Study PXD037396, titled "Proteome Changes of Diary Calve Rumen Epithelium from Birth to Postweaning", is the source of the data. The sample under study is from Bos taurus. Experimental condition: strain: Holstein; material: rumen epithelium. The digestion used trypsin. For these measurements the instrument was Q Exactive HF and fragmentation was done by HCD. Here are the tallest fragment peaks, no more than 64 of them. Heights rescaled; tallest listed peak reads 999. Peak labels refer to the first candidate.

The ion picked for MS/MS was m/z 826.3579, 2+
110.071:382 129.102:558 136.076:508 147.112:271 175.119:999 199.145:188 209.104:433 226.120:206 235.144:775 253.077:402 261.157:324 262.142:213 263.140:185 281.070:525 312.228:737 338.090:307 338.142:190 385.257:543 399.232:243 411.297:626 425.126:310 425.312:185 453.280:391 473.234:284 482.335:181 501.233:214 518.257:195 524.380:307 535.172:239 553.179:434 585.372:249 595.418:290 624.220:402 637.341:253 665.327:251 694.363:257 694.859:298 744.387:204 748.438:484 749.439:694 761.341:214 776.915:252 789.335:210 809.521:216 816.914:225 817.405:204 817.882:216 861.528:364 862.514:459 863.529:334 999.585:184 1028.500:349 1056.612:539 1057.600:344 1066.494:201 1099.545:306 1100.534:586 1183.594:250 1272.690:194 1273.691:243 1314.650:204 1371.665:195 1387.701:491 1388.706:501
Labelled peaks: y1 +K at 147.112; y2 +D at 262.142; y4 +QQ at 518.257; y5 +F at 665.327; y8 +SYL at 1028.500; y9 +A at 1099.545; y11 +SQ at 1314.650; y12 +G at 1371.665; b2 +C(+39.99)H at 281.070; b3 +G at 338.090; b4 +S at 425.126; b5 +Q at 553.179; b6 +A at 624.220; y1-H2O at 129.102; y4-NH3 at 501.233; b5-H2O at 535.172; a2 at 253.077; immonium H at 110.071; immonium Y at 136.076
Best candidate: C(+39.99)HGSQASYLFQQDK
Confidence: 0.75